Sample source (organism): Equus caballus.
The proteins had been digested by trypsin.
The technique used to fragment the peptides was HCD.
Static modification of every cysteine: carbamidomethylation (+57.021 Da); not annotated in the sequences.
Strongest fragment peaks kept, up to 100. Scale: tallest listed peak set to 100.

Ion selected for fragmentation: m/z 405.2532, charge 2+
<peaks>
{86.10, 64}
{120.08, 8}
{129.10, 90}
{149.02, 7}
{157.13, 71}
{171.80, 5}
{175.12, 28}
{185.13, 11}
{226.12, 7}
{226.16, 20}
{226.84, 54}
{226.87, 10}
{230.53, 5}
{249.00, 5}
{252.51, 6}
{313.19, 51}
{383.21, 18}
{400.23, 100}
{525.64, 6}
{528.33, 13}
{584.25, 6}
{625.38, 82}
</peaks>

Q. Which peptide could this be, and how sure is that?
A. ALPKPQR (confidence 95%)

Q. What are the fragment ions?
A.
* 86.10 = imm. L/I
* 157.13 = a(2)
* 175.12 = y(1)
* 185.13 = b(2)
* 226.12 = internal PQ
* 226.16 = internal PK
* 313.19 = y(5)^2
* 383.21 = y(3)-NH3
* 400.23 = y(3)
* 528.33 = y(4)
* 625.38 = y(5)

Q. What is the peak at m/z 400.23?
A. m/z: 400.23 | Ion: y(3) | Description: the last 3 residues (PQR), charge 1+

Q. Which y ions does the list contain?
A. y1, y3, y4 and y5.